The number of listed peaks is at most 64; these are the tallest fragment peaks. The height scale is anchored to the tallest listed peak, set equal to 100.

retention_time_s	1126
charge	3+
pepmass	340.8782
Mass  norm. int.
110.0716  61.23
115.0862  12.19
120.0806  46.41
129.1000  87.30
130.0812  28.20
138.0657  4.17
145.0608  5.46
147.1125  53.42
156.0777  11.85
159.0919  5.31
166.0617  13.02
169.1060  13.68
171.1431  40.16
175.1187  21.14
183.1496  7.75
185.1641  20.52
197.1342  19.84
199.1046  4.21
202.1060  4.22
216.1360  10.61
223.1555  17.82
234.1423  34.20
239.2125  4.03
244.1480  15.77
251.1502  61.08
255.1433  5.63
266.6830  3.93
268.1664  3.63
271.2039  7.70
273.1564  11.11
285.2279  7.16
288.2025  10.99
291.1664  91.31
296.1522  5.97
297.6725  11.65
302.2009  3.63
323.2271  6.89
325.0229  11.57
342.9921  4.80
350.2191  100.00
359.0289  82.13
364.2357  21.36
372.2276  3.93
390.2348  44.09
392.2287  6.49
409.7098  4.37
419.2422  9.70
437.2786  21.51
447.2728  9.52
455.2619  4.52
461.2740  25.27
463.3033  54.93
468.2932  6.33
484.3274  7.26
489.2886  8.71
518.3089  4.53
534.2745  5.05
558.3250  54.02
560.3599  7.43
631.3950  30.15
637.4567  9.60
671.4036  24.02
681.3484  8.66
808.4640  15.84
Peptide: VLHLPAVGSK - 0.99
Modifications: none
Mass error: +0.0 ppm
Explained intensity: 56%
Bonds covered: 8 of 9
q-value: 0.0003
Explained peaks:
110.0716 immonium H
145.0608 int(GS)
147.1125 y1
185.1641 a2
216.1360 y2-H2O
223.1555 int(LH-CO)
234.1423 y2
251.1502 int(LH)
268.1664 int(PAV)
273.1564 y3-H2O
291.1664 y3
350.2191 b3
364.2357 int(LHL)
372.2276 y4-H2O
390.2348 y4
419.2422 int(HLPA)
461.2740 y5
463.3033 b4
558.3250 y6
560.3599 b5
631.3950 b6
671.4036 y7
808.4640 y8

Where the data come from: Cleaved with trypsin.